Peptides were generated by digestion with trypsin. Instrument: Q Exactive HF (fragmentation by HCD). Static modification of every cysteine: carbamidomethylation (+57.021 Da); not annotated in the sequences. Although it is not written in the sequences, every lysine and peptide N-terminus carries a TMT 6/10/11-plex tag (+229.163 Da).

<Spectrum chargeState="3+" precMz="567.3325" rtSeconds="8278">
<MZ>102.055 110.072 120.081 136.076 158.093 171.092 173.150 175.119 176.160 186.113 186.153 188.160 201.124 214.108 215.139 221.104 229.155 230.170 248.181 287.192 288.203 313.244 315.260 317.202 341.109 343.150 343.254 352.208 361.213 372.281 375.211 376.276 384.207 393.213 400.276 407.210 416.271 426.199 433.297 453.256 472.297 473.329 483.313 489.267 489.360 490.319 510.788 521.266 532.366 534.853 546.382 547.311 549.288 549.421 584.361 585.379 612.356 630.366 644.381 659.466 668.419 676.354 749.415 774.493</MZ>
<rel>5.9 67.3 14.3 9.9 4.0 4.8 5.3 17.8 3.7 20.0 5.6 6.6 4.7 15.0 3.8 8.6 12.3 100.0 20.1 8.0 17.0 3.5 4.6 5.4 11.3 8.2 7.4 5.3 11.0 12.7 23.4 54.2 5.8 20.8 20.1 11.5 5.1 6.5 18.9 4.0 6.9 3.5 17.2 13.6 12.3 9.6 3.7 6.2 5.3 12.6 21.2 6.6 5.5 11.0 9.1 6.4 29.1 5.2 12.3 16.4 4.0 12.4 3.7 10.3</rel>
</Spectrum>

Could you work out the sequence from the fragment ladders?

Neutral mass 1698.976 Da (precursor m/z 567.3325, 3+).

Series: y; read from: C-terminus; start: water plus a proton (19.018):
y1 376.276: +357.258 = K(+229.16)
y2 489.360: +113.084 = L/I
y3 546.382: +57.022 = G
y4 659.466: +113.084 = L/I
y5 774.493: +115.027 = D
From the last y ion to the whole peptide (MH+): 925.49 = a gap, left open

b ladder as read from the N-terminus, with a proton (1.007) as the base:
b1 287.192: +286.185 = G with the terminal +229.16
b2 400.276: +113.084 = L/I
b3 547.311: +147.035 = M(+15.99)
b4 676.354: +129.043 = E

Joining the ladders at b 676.354 and y 774.493: 250.14 = perhaps H + L/I (order unknown)

Combined: GLM[Oxidation]E<gap 250.14>DLGLK. These steps give only the mass of each gap. L stands for leucine or isoleucine, which have the same mass.

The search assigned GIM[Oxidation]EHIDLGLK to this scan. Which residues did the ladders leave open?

HI accounts for the 250.14 gap (calc. 250.143).
Peptide mass: 1698.974 Da (calculated).

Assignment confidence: almost certain
What each peak is:
102.055,imm(E)
110.072,imm(H)
230.170,tag ion
287.192,b_1+
372.281,a_2+
376.276,y_1+
400.276,b_2+
407.210,b_5++
483.313,b_3-CH4SO+
489.360,y_2+
521.266,b_7++
546.382,y_3+
547.311,b_3+
612.356,b_4-CH4SO+
659.466,y_4+
676.354,b_4+
749.415,b_5-CH4SO+
774.493,y_5+